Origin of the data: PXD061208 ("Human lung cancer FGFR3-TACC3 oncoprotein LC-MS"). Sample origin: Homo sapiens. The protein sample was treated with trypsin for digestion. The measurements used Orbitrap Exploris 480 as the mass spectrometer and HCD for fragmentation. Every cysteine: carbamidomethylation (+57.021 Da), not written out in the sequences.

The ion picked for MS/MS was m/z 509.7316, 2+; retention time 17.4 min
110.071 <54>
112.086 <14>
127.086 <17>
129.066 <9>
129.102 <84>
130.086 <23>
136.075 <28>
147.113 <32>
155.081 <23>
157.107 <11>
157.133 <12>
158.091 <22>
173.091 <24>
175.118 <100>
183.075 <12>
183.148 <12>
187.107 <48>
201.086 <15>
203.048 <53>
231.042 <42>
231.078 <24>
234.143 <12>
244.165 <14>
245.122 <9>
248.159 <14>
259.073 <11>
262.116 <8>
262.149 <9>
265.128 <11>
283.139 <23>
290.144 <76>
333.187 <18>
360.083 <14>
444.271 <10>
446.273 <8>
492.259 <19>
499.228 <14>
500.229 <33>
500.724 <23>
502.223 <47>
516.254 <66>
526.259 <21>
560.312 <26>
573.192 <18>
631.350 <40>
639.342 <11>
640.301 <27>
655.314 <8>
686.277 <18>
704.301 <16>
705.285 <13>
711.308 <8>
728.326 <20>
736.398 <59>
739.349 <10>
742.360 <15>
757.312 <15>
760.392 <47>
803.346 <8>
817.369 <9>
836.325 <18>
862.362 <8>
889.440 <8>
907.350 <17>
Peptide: M[Oxidation]E[Dehydrated]EANLASR, 0.90
Formula: C40H67N13O16S; Calculated mass: 1017.4549 Da; Matched intensity: 27%; Bond coverage: 7 of 8; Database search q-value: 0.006; Protein: Splicing factor, arginine/serine-rich 19 (SCAF1, Q9H7N4); Species: Homo sapiens; Precursor neutral mass: 1017.449 Da; Residues the ladder does not order: M1-E2
Peak assignments:
175.118: y1
760.392: y7
631.350: y6
560.312: y5
231.078: a2
500.724: parent-H2O++
158.091: y1-NH3
573.192: b5
333.187: y3
686.277: b6
757.312: b7
112.086: imm. R-NH3
259.073: b2
157.107: y1-H2O
245.122: y2-NH3
262.149: y2
446.273: y4